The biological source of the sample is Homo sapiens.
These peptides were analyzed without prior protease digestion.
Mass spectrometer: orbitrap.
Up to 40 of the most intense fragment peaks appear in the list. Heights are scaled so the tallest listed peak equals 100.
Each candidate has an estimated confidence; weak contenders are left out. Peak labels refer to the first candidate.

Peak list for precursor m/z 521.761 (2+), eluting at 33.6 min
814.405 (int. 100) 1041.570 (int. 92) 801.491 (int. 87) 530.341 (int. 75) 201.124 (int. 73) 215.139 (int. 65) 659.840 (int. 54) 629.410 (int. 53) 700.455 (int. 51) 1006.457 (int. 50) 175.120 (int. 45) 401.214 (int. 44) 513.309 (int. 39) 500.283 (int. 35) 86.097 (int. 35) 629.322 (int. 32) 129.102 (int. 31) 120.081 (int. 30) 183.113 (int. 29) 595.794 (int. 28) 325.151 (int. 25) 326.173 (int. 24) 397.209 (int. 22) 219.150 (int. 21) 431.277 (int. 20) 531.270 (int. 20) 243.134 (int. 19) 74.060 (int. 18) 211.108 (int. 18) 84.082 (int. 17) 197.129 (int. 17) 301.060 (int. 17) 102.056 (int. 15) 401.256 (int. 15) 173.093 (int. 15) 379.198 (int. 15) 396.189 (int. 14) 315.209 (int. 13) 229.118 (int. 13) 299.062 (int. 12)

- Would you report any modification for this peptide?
  None to report.

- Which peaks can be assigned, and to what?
  175.120: y1 | 401.214: y3 | 500.283: y4 | 629.322: y5 | 379.198: y7^2+ | 814.405: y8 | 229.118: b2 | 211.108: b2-H2O | 325.151: b4-H2O | 396.189: b5-H2O | 102.056: a1 | 201.124: a2 | 326.173: internal EVP | 397.209: internal AEVP

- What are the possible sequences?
  EVGGAEVPER [99%]

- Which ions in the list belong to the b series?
  b2.

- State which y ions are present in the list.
  y1, y3, y4, y5, y7 and y8.

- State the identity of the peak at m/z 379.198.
  What appears at m/z 379.198 is y7^2+, namely the last 7 residues (GAEVPER), charge 2+.

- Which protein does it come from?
  Leucine-zipper-like transcriptional regulator 1 (LZTR1, Q8N653), residues 331 to 340.